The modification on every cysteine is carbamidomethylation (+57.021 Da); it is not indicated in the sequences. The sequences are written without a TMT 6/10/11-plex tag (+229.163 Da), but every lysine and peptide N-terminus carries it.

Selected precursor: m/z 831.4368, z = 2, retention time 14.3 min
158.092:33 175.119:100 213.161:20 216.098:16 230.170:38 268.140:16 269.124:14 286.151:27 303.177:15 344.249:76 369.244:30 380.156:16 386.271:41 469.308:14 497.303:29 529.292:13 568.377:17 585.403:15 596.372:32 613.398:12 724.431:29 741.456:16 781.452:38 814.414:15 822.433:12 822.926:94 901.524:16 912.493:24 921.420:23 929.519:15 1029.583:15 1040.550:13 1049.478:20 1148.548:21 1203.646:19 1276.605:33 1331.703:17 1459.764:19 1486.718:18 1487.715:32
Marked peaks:
158.09: y1-NH3
175.12: y1
216.10: int QS
230.17: intact tag
286.15: y2-NH3
303.18: y2
386.27: b1
497.30: b2-NH3
529.29: b7 2+
585.40: a3
596.37: b3-NH3
613.40: b3
724.43: b4-NH3
741.46: b4
781.45: b5-NH3
822.43: prec-H2O 2+
822.93: prec-NH3 2+
901.52: a6
912.49: b6-NH3
921.42: y8
929.52: b6
1040.55: b7-NH3
1049.48: y9
1148.55: y10
1276.61: y11
Proposed peptides:
  RQVQGMQSSQQR	0.99
Theoretical neutral mass: 1660.8630 Da
Precursor error: -2.4 ppm
Share of listed intensity explained: 68%
From protein: V-type proton ATPase subunit G 2 (Atp6v1g2, Q9WTT4)
Position in protein: 79-90
Measured neutral mass: 1660.859 Da

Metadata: Biological source: Mus musculus. The protease here was trypsin. The mass spectrometer used was Q Exactive HF, with HCD as the fragmentation method.